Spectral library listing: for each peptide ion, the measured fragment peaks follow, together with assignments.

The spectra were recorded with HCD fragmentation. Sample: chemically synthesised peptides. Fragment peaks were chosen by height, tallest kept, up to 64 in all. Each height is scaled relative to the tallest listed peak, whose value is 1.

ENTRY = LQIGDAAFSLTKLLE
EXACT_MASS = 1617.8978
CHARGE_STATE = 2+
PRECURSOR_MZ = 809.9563
 mass/charge     Relative          ion
     129.102         0.08
     131.118         0.12
     148.061         0.05           y1
     214.155         0.05           a2
     225.123         0.14       b2-NH3
     227.176         0.05  internal-LL
     230.150         0.05  internal-TK
     242.150         1.00           b2
     261.145         0.16           y2
     315.129         0.02 internal-GDAA
     355.233         0.14           b3
     374.231         0.03           y3
     412.256         0.03           b4
     428.214         0.04
     430.267         0.03 internal-SLTK
     456.319         0.03 internal-LTKL
     468.209         0.04
     485.235         0.03
     502.325         0.10           y4
     527.281         0.05           b5
     539.246         0.05
     556.271         0.03
     559.314         0.04
     569.404         0.02
     575.279         0.03
     598.319         0.06           b6
     603.371         0.12           y5
     614.342         0.04    b12-H2O^2
     615.862         0.03
     623.345         0.09        b12^2
     656.433         0.06
     665.890         0.11
     669.357         0.08           b7
     670.883         0.06    b13-H2O^2
     679.888         0.19        b13^2
     689.385         0.07        y13^2
     690.419         0.04
     713.920         0.03
     716.456         0.06           y6
     722.432         0.09
     727.920         0.03    b14-NH3^2
     736.430         0.08        b14^2
     744.410         0.03    y14-H2O^2
     753.415         0.03        y14^2
     761.457         0.03
     800.954         0.03 precursor-H2O^2
     801.449         0.05 precursor-NH3^2
     803.491         0.22           y7
     816.426         0.06           b8
     874.543         0.03
     903.460         0.03           b9
     950.557         0.18           y8
    1004.540         0.11
    1016.546         0.03          b10
    1021.591         0.13           y9
    1092.631         0.08          y10
    1099.603         0.04
    1117.618         0.21
    1207.658         0.05          y11
    1230.711         0.09
    1245.685         0.04          b12
    1264.679         0.30          y12
    1358.769         0.11          b13
    1377.763         0.35          y13
Probability: 99%